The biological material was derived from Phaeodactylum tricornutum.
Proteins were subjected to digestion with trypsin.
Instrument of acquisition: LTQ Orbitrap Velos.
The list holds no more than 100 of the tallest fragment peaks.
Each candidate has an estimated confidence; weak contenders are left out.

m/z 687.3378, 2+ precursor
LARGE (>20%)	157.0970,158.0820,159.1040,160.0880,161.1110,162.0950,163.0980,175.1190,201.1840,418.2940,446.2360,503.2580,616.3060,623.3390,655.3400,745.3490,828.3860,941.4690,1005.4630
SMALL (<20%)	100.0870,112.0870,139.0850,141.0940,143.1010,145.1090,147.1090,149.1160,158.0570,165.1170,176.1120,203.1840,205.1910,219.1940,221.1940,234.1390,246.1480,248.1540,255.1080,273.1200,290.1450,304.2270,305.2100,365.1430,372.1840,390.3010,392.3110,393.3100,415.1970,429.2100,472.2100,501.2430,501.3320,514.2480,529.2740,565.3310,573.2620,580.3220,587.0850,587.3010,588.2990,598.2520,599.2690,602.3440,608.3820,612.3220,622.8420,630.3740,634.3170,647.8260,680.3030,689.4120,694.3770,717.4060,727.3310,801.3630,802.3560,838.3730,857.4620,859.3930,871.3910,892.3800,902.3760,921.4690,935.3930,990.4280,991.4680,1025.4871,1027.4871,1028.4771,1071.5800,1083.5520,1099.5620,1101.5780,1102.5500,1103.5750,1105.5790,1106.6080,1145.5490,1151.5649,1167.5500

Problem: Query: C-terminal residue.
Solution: R = arginine.

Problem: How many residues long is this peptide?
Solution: It has 9 residues.

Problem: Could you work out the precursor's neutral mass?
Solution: In daltons, 1372.661, from (m/z − 1.00728) × 2.

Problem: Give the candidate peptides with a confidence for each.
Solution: (+304.21)-LM(+15.99)ESM(+15.99)GVDR (0.99)

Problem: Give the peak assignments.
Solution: 112.0870 [imm. R-NH3], 175.1190 [y1], 273.1200 [y2-NH3], 290.1450 [y2], 305.2100 [whole tag], 372.1840 [y3-NH3], 390.3010 [a1], 418.2940 [b1], 429.2100 [y4-NH3], 446.2360 [y4], 501.3320 [b2-CH4SO], 529.2740 [y5-CH4SO], 565.3310 [b2], 616.3060 [y6-CH4SO], 630.3740 [b3-CH4SO], 655.3400 [precursor-CH4SO++], 680.3030 [y6], 694.3770 [b3], 717.4060 [b4-CH4SO], 745.3490 [y7-CH4SO], 892.3800 [y8-CH4SO], 921.4690 [b6-CH4SO]

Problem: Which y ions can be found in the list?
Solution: y1, y2, y4 and y6.

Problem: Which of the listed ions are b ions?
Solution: b1, b2 and b3.